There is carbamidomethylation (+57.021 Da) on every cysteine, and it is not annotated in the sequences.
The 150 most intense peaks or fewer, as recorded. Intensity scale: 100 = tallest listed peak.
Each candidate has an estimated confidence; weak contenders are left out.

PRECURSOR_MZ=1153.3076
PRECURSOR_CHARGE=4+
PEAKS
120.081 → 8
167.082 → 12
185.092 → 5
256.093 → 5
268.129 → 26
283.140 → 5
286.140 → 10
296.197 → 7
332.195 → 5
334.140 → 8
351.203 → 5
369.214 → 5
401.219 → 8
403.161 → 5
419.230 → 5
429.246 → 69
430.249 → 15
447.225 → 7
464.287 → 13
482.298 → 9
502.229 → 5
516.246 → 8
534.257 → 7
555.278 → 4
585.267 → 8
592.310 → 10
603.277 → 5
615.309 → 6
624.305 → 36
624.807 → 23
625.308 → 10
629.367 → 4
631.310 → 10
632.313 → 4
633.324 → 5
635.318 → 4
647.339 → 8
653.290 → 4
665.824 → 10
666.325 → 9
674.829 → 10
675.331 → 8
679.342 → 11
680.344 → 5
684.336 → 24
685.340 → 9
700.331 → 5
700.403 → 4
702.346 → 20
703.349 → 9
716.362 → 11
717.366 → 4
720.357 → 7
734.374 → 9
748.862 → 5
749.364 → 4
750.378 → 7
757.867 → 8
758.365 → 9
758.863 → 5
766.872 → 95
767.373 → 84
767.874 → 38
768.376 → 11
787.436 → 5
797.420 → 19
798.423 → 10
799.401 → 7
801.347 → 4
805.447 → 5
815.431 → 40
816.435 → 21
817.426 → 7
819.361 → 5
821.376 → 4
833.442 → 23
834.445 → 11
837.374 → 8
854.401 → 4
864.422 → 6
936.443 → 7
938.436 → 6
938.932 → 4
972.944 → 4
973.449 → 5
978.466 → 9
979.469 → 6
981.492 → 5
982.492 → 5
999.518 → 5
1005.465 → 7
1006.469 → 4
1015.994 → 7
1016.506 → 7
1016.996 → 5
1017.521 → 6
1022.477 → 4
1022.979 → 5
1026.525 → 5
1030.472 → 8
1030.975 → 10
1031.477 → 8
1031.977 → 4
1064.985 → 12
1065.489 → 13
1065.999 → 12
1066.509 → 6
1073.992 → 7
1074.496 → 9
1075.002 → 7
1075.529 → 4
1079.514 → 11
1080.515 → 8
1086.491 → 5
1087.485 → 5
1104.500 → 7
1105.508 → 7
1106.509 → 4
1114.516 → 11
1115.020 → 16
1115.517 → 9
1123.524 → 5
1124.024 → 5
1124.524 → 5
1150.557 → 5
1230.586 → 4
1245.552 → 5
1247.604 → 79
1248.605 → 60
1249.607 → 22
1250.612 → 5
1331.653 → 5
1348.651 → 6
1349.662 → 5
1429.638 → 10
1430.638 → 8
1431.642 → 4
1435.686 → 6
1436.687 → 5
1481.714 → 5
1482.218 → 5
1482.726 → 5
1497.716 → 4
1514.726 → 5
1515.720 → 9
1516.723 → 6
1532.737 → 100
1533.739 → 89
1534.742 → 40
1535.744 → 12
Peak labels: no ion series assigned
Possible identities: unknown
Observed mass: 4609.201 Da

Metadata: The sample comes from Arabidopsis thaliana. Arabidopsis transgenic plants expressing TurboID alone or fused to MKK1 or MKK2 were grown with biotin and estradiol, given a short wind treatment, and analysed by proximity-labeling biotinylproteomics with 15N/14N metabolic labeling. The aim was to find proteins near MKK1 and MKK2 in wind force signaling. Conditions of this sample: material: aerial parts; treatment: wind 4 m/s for 5 min; genotype: MKK2-TurboID transgenic. The instrument used was Orbitrap Fusion Lumos.